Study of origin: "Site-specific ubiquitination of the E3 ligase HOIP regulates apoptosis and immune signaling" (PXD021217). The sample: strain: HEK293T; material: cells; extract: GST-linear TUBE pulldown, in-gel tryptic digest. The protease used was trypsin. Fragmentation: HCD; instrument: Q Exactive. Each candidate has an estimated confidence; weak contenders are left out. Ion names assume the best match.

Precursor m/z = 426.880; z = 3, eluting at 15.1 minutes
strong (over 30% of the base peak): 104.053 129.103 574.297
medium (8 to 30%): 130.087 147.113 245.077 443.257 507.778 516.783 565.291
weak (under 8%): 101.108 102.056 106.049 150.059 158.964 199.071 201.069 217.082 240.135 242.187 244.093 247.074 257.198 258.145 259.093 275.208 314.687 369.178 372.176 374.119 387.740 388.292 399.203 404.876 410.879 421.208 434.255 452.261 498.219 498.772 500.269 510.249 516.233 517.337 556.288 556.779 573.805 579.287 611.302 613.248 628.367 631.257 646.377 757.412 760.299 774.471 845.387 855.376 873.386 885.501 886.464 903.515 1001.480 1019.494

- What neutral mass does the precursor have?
  1277.618 Da; that is (m/z − 1.00728) times 3.

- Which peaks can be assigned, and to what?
  imm(K) 101.108, imm(E) 102.056, imm(M) 104.053, y1-H2O 129.103, y1-NH3 130.087, y1 147.113, internal N[+0.9840]E-CO 217.082, internal EK-H2O 240.135, internal LK 242.187, internal N[+0.9840]E 245.077, b2 247.074, y2-H2O 257.198, internal EK 258.145, internal EE 259.093, y2 275.208, y5-H2O 2+ 314.687, internal EEL 372.176, internal N[+0.9840]EE 374.119, y6 2+ 387.740, y3 388.292, precursor-NH3 3+ 421.208, y7-H2O 2+ 443.257, y7 2+ 452.261, internal KEEL 500.269, y8-H2O 2+ 507.778, internal EEKE 516.233, y8 2+ 516.783, y4 517.337, y9-H2O 2+ 565.291, y9 2+ 574.297, y5-H2O 628.367, y5 646.377, y6 774.471, y7-H2O 885.501, y7 903.515

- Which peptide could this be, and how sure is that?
  MN[+0.9840]EEKEELKK
Confidence: almost certain